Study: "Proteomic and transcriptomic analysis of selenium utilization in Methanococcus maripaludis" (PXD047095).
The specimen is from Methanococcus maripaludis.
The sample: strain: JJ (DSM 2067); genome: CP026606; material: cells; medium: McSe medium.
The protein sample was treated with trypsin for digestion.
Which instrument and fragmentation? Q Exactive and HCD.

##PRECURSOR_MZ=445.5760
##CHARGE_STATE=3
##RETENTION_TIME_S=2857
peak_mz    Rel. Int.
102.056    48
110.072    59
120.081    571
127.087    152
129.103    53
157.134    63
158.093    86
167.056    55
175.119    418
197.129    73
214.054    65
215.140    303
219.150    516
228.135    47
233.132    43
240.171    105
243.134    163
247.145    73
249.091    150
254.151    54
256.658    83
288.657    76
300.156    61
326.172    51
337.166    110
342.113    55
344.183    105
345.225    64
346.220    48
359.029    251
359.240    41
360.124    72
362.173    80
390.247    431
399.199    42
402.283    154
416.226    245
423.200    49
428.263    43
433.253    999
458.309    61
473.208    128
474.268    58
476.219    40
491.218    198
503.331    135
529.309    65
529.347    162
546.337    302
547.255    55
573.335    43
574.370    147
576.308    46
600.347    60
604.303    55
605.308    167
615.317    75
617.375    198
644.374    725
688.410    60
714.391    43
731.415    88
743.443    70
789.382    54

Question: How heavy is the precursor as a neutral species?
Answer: A neutral mass of 1333.706 Da follows from (m/z − 1.00728) × 3.

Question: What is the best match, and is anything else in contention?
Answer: {"LETM[Oxidation]INAISK[Carbamyl]R": "high, 90%"}

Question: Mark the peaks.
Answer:
433.253	y3
175.119	y1
215.140	a2
546.337	y4
416.226	y3-NH3
617.375	y5
491.218	b4
243.134	b2
473.208	b4-H2O
344.183	b3
731.415	y6
158.093	y1-NH3
362.173	internal-TM[Oxidation]I
529.309	y4-NH3
600.347	y5-NH3
604.303	b5
789.382	b7
326.172	b3-H2O
102.056	E immonium
346.220	y2
576.308	a5
714.391	y6-NH3
476.219	internal-TM[Oxidation]IN

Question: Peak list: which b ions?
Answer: b2, b3, b4, b5 and b7.

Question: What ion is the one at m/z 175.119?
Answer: Identity of m/z 175.119: y1 - the last residue (R), charge 1+.

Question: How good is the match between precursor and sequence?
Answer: The calculated m/z equals 445.5747; accordingly, the error equals +2.8 ppm.

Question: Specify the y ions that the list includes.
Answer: y1, y2, y3, y4, y5 and y6.